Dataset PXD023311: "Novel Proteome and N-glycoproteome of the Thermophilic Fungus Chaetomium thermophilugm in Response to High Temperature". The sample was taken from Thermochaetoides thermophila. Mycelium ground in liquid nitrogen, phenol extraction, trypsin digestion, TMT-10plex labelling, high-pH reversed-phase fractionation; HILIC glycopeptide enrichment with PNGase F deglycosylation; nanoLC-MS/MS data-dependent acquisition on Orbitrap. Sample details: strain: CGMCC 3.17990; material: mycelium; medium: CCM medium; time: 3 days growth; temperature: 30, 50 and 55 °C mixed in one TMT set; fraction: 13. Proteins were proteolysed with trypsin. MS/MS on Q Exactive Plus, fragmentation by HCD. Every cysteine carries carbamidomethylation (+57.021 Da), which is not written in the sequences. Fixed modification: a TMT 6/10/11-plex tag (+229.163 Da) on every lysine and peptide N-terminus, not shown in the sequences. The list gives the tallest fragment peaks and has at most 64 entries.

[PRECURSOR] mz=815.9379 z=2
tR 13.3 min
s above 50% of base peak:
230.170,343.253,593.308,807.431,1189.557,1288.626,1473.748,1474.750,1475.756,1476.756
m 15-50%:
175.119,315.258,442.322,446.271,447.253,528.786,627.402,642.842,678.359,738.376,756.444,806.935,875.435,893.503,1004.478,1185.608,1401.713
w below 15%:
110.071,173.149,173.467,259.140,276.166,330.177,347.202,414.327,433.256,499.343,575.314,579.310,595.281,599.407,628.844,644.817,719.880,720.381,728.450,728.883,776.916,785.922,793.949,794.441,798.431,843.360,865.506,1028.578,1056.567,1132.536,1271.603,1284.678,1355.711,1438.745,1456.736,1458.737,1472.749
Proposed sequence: IVGQEHYEVATR - 0.99
Precursor mass error: -4.0 ppm
Explained intensity: 74%
Bond coverage: 11 of 11
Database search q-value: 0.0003
Matched peaks: {"110.071": "imm. H", "175.119": "y_1", "230.170": "whole tag", "259.140": "y_2-NH3", "276.166": "y_2", "315.258": "a_1", "330.177": "y_3-NH3", "343.253": "b_1", "347.202": "y_3", "414.327": "a_2", "442.322": "b_2", "446.271": "y_4", "447.253": "b_6++", "499.343": "b_3", "528.786": "b_7++", "575.314": "y_5", "593.308": "b_8++", "595.281": "y_10++", "599.407": "a_4", "627.402": "b_4", "642.842": "b_9++", "644.817": "y_11++", "678.359": "b_10++", "719.880": "b_11-H2O++", "720.381": "b_11-H2O++ isotope", "728.450": "a_5", "728.883": "b_11++", "738.376": "y_6", "756.444": "b_5", "806.935": "p-H2O++", "807.431": "p-NH3++", "865.506": "a_6", "875.435": "y_7", "893.503": "b_6", "1004.478": "y_8", "1056.567": "b_7", "1132.536": "y_9", "1185.608": "b_8", "1189.557": "y_10", "1271.603": "y_11-NH3", "1284.678": "b_9", "1288.626": "y_11", "1355.711": "b_10", "1438.745": "b_11-H2O"}